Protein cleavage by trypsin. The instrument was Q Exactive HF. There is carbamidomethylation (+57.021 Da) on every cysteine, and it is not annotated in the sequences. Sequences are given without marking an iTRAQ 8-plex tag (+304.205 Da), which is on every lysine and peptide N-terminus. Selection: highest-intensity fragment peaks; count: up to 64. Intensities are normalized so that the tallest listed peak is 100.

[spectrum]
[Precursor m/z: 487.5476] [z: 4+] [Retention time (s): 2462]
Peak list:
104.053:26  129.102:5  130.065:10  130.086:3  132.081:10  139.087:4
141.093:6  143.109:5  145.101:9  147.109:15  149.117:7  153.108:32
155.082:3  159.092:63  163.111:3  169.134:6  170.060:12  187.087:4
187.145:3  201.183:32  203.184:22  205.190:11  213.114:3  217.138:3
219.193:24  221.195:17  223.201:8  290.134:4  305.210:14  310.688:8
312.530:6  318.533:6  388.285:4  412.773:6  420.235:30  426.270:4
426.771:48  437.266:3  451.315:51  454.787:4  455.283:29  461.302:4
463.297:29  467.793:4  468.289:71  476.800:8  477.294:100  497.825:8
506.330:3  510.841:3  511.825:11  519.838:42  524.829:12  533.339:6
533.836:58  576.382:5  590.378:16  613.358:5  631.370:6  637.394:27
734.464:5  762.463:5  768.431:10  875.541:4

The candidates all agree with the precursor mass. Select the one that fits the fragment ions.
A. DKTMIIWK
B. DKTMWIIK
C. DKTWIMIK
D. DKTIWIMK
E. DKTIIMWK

E (DKTIIMWK).

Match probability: 99%
Fragment annotation: 104.053 (M immonium), 159.092 (W immonium), 305.210 (cleaved tag), 310.688 (y2-NH3^2), 420.235 (b1), 426.771 (b2^2), 451.315 (y1), 468.289 (b3-H2O^2), 477.294 (b3^2), 524.829 (b4-H2O^2), 533.836 (b4^2), 590.378 (b5^2), 637.394 (y2), 768.431 (y3)